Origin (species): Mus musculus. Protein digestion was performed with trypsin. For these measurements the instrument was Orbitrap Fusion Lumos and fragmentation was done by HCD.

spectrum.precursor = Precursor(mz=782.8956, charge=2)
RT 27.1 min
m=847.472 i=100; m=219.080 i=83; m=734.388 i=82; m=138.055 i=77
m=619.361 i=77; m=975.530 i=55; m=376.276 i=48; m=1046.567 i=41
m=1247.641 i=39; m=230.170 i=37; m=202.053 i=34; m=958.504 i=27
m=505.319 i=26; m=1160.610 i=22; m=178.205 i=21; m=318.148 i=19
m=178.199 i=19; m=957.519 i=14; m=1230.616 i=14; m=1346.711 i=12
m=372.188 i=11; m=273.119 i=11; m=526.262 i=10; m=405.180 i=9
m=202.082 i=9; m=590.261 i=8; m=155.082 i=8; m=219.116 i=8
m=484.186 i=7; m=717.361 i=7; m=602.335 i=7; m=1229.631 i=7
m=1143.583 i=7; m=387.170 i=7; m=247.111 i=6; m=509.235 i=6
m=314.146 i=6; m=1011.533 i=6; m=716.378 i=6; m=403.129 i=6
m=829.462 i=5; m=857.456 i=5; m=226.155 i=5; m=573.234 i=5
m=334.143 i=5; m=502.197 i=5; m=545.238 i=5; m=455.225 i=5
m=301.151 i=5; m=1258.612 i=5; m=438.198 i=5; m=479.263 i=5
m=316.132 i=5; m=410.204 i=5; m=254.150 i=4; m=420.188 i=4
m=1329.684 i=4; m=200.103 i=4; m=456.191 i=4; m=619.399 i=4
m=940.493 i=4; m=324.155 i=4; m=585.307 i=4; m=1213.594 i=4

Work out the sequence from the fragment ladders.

The precursor m/z of 782.8956 at charge 2+ translates to a neutral mass of 1563.777 Da.

y ions, from the C-terminus, starting at water plus a proton (19.018):
y1 376.276: +357.258 = K(+229.16)
y2 505.319: +129.043 = E
y3 619.361: +114.042 = N
y4 734.388: +115.027 = D
y5 847.472: +113.084 = L/I
y6 975.530: +128.058 = Q
y7 1046.567: +71.037 = A
y8 1160.610: +114.043 = N
y9 1247.641: +87.031 = S
y10 1346.711: +99.070 = V
MH+ - last y ion: 218.07 = a gap (could be A + M(+15.99), or M + S, in either order)

b ladder from the N-terminus, baseline proton = 1.007:
b2 219.080: +218.073 = a gap (could be A + M(+15.99), or M + S, in either order)
b3 318.148: +99.068 = V
b4 405.180: +87.032 = S
b6 590.261: +185.081 = a gap (could be A + N, or G + Q, in either order)

That gives [218.073 Da]VSNAQLDNEK(tmt); these steps do not settle the rest. Any L could be I.

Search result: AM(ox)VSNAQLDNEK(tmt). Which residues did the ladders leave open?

AM(ox) accounts for the 218.073 gap (calc. 218.073).
The peptide's calculated mass is 1563.777 Da.

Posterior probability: 99%
Annotation: 376.276 y1, 505.319 y2, 619.361 y3, 734.388 y4, 847.472 y5, 975.530 y6, 1046.567 y7, 1160.610 y8, 1247.641 y9, 1346.711 y10, 219.080 b2, 318.148 b3, 405.180 b4, 590.261 b6, 602.335 y3-17, 716.378 y4-18, 717.361 y4-17, 829.462 y5-18, 957.519 y6-18, 958.504 y6-17, 479.263 y6-18^2, 1143.583 y8-17, 1229.631 y9-18, 1230.616 y9-17, 1329.684 y10-17, 155.082 b2-64, 254.150 b3-64, 387.170 b4-18, 455.225 b5-64, 502.197 b5-17, 526.262 b6-64, 573.234 b6-17, 200.103 internal-AQ, 202.082 internal-SN, 219.116 internal-M(ox)V-28, 247.111 internal-M(ox)V, 273.119 internal-SNA, 301.151 internal-VSN, 314.146 internal-NAQ, 316.132 internal-M(ox)VS-18, 334.143 internal-M(ox)VS, 372.188 internal-VSNA, 230.170 tag ion